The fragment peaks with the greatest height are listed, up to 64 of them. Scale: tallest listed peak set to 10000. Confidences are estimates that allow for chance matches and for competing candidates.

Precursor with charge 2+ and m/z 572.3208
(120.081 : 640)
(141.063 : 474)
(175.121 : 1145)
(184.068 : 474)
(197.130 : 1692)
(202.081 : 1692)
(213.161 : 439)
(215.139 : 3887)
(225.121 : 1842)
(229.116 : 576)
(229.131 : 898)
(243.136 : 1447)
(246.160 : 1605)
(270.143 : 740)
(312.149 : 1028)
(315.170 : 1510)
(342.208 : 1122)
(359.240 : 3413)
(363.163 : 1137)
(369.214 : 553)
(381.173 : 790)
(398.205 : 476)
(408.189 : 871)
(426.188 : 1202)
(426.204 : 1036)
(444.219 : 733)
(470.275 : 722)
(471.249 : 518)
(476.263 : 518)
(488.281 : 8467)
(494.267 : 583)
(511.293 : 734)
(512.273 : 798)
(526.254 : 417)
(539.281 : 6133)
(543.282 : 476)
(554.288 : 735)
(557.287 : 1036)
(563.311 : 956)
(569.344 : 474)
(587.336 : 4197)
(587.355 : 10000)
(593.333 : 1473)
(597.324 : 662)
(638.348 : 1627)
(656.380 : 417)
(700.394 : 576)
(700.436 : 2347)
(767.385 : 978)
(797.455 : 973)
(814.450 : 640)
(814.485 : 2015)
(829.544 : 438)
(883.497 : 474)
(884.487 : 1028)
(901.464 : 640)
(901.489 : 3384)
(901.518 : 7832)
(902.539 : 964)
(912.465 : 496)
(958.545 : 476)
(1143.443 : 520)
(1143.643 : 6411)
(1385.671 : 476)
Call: ELSNLVELAR, probability 99%
PTMs: none
Elemental formula: C49H86N14O17
Precursor error: -2.2 ppm
Bonds covered: 8 of 9
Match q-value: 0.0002
Order not shown by the fragments: E1-L2
Assigned peaks: y1 = 175.121, y2 = 246.160, y3 = 359.240, y4 = 488.281, y5 = 587.355, y6 = 700.436, y7 = 814.485, y8 = 901.518, b2 = 243.136, b4 = 444.219, b5 = 557.287, y2-NH3 = 229.131, y3-NH3 = 342.208, y4-H2O = 470.275, y4-NH3 = 471.249, y5-H2O = 569.344, y7-NH3 = 797.455, y8-H2O = 883.497, y8-NH3 = 884.487, b2-H2O = 225.121, b4-H2O = 426.204, b5-H2O = 539.281, b6-H2O = 638.348, b7-H2O = 767.385, a2 = 215.139, p-H2O++ = 563.311, p = 1143.643, int LV = 213.161, int LSN = 315.170

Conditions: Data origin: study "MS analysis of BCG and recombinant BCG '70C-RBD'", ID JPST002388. Sample details: organism: Mycobacterium bovis BCG; medium: Sauton medium; extract: SDS-PAGE gel band, in-gel trypsin digest. Proteins were proteolysed with trypsin. Note that the instrument was TripleTOF 5600.